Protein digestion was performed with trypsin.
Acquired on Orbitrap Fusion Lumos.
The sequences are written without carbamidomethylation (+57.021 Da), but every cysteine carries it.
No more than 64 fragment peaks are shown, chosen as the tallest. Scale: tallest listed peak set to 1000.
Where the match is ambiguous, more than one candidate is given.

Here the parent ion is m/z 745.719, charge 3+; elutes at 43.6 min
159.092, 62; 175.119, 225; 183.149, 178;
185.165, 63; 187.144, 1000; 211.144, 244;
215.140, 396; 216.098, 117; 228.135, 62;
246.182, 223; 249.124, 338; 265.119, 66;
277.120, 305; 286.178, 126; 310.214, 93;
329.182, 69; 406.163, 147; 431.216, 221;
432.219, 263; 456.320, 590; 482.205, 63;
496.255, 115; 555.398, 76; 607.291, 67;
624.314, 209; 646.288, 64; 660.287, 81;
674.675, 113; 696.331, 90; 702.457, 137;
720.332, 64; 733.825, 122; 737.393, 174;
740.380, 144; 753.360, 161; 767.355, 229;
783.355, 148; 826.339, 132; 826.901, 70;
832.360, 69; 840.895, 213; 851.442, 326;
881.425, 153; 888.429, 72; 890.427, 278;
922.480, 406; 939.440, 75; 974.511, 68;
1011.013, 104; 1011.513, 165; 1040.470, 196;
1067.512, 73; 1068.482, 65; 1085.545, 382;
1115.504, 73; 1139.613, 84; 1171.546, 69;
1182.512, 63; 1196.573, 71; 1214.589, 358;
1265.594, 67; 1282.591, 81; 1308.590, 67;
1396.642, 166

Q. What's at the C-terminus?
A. It is lysine (K).

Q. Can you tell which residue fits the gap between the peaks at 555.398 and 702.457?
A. Between the peaks lies a gap of 147.059, matching phenylalanine (F), for which the residue mass is 147.068.

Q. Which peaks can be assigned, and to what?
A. 246.182 is y2 +VK | 456.320 is y4 +PL | 555.398 is y5 +V | 702.457 is y6 +F | 1011.013 is y18++ | 215.140 is b2 +TI | 286.178 is b3 +A | 696.331 is b7 | 1040.470 is b10 +TQD | 1282.591 is b12 +LE | 1396.642 is b13 +N | 767.355 is b14++ +H | 840.895 is b15++ +F | 890.427 is b16++ +V | 881.425 is b16-H2O++ | 187.144 is a2 | 310.214 is int. VPL | 1011.513 is y18++ M+1

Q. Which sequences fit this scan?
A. TIAADHSTQDLENHFVPLVK
Reliability: secure, 99%